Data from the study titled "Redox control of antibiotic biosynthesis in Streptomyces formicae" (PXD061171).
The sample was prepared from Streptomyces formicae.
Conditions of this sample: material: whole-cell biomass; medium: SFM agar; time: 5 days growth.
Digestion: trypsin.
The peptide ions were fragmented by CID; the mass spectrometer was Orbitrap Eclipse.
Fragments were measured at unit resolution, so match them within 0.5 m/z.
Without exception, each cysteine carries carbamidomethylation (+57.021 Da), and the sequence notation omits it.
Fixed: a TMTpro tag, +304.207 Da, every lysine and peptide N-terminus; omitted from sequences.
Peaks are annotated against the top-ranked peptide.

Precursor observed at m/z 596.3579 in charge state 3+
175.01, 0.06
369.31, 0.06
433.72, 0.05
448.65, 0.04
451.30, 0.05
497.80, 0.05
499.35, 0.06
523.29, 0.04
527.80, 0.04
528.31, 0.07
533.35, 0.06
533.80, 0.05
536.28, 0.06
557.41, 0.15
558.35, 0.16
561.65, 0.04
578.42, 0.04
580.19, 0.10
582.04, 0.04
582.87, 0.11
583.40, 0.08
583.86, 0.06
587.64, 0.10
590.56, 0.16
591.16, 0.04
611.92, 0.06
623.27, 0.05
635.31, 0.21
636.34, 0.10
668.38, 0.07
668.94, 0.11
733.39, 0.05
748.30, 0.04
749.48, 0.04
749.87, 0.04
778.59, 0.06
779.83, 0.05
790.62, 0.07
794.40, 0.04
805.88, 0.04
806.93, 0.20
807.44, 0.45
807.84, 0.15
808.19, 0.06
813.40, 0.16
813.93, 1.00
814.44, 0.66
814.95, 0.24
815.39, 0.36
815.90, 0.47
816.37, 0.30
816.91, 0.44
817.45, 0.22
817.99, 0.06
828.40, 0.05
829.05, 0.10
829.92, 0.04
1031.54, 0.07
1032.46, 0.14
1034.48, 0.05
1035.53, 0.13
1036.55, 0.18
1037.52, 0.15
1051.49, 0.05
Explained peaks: y1 +R 175.01; y5 623.27; b1++ +K 369.31; b2 +G 794.40; b5++ +TVA 533.35; b6++ +V 582.87; b10++ 807.44; prec-H2O+++ 590.56
Best hit: KGTVAVGLYDR
Match confidence: good
Modifications: only the fixed ones | Molecular formula: C68[13C]14H137N17[15N]4O22 | Error: -4.4 ppm | Intensity explained: 12% | Backbone bonds with an ion: 5 of 10 | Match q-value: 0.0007 | Protein's organism: Streptomyces formicae | Neutral mass: 1786.052 Da | Order taken from the database: T3-A5, G7-D10